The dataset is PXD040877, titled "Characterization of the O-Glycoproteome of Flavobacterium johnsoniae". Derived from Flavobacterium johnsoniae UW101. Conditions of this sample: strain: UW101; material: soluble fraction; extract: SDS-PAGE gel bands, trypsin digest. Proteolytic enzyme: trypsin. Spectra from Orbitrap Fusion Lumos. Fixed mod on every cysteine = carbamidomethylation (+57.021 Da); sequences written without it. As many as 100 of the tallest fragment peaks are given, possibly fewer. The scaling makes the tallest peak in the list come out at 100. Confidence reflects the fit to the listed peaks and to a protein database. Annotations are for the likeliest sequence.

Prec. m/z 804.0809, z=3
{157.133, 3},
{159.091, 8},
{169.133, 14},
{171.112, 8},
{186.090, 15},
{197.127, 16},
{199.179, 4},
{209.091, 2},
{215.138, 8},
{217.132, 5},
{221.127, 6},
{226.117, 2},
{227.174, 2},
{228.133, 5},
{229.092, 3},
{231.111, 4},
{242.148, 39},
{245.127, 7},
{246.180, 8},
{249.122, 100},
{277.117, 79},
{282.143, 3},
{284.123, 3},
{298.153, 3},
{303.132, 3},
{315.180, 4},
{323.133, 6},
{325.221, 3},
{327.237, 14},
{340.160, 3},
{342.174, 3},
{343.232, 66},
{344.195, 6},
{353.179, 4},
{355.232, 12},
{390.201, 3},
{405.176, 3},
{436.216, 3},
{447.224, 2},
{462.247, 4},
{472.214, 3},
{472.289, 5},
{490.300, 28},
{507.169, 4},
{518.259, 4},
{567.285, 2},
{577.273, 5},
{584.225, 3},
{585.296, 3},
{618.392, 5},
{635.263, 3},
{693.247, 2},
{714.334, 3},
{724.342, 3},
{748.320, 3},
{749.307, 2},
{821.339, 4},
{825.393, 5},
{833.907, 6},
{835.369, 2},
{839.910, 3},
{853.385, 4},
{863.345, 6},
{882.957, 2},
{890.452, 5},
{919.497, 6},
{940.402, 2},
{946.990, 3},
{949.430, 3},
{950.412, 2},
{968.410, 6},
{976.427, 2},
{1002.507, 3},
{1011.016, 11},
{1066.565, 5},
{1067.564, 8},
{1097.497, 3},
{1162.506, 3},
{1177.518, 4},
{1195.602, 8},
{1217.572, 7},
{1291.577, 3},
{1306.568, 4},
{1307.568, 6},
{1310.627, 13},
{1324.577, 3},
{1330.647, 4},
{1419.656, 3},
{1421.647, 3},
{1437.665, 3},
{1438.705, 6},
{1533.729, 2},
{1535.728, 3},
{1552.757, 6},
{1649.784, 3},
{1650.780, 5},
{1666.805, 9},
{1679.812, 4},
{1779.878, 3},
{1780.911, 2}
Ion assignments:
| m/z | ion |
|---|---|
| 246.180 | y2 |
| 343.232 | y3 |
| 490.300 | y4 |
| 618.392 | y5 |
| 919.497 | y7 |
| 1066.565 | y8 |
| 1195.602 | y9 |
| 1310.627 | y10 |
| 1552.757 | y12 |
| 1666.805 | y13 |
| 833.907 | y13++ |
| 1779.878 | y14 |
| 890.452 | y14++ |
| 946.990 | y15++ |
| 1011.016 | y17++ |
| 1067.564 | y18++ |
| 277.117 | b2 |
| 390.201 | b3 |
| 447.224 | b4 |
| 518.259 | b5 |
| 325.221 | y3-H2O |
| 472.289 | y4-H2O |
| 1535.728 | y12-NH3 |
| 1649.784 | y13-NH3 |
| 825.393 | y13-NH3++ |
| 1002.507 | y17-NH3++ |
| 249.122 | a2 |
| 169.133 | internal PV-CO |
| 171.112 | internal IG |
| 197.127 | internal PV |
| 199.179 | internal II-CO |
| 217.132 | internal FP-CO |
| 227.174 | internal II |
| 228.133 | internal IN |
| 229.092 | internal NN |
| 242.148 | internal IGA |
| 245.127 | internal FP |
| 315.180 | internal WK |
| 342.174 | internal INN |
| 344.195 | internal FPV |
| 355.232 | internal IGAI |
| 462.247 | internal WKF |
| 472.214 | internal NNKD |
| 507.169 | internal DEFD |
| 577.273 | internal FDWK |
| 159.091 | immonium W |
| 1650.780 | y13-NH3 iso1 |
First choice: FEIGAIINNKDEFDWKFPVK
Estimated confidence: 99%
Modified residues: none
Matched intensity: 73%
Cleavages seen: 15 of 19
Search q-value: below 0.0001
From protein: Uncharacterized protein (Fjoh_2359, A5FHC6)
Neutral mass: 2409.221 Da